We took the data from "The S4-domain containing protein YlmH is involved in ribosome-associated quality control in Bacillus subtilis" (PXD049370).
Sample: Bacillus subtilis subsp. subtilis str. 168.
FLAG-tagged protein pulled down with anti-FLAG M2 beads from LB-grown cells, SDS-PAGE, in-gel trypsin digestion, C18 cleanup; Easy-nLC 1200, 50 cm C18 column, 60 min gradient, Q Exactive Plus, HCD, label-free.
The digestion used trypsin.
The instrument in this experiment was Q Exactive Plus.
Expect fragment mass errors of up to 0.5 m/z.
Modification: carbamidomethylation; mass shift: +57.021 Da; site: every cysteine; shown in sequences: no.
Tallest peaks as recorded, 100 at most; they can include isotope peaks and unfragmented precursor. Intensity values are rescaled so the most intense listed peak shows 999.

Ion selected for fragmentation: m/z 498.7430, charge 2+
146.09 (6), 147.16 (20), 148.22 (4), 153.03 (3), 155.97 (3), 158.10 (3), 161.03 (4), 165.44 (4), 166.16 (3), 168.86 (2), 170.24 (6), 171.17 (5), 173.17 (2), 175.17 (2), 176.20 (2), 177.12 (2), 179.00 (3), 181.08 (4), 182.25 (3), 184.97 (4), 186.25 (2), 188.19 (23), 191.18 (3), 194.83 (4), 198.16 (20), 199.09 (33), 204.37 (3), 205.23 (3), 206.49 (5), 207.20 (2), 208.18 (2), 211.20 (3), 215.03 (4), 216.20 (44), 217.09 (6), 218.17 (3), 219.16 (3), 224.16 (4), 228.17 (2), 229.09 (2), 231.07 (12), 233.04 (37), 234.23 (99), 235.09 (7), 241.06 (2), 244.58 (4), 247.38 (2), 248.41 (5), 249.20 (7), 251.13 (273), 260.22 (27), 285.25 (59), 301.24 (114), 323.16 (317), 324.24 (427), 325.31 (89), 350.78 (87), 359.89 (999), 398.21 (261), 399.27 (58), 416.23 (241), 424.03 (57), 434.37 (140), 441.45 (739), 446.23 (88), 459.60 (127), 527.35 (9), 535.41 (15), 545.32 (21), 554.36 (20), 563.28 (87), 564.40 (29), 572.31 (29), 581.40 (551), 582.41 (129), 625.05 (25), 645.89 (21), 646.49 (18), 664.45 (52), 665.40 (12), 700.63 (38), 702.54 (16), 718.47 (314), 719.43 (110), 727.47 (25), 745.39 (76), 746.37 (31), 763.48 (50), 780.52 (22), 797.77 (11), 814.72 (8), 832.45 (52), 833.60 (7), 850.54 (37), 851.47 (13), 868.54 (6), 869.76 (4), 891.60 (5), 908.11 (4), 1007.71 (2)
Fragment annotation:
  147.16 y1 +K
  234.23 y2 +S
  434.37 y4 +TV
  581.40 y5 +F
  718.47 y6 +H
  359.89 y6++
  441.45 y7++ +Y
  416.23 b3 +DYH
  563.28 b4 +F
  664.45 b5 +T
  763.48 b6 +V
  850.54 b7 +S
  216.20 y2-H2O
  350.78 y6-H2O++
  398.21 b3-H2O
  545.32 b4-H2O
  745.39 b6-H2O
  832.45 b7-H2O
  251.13 a2
  399.27 b3-H2O M+1
  582.41 y5 M+1
  665.40 b5 M+1
  719.43 y6 M+1
  746.37 b6-H2O M+1
  833.60 b7-H2O M+1
  851.47 b7 M+1
Matches:
#1 DYHFTVSK (99%)
Modifications: none
Elemental formula: C46H65N11O14
Intensity explained: 71%
Taxon: Bacillus subtilis
Residues whose order the peaks leave open: none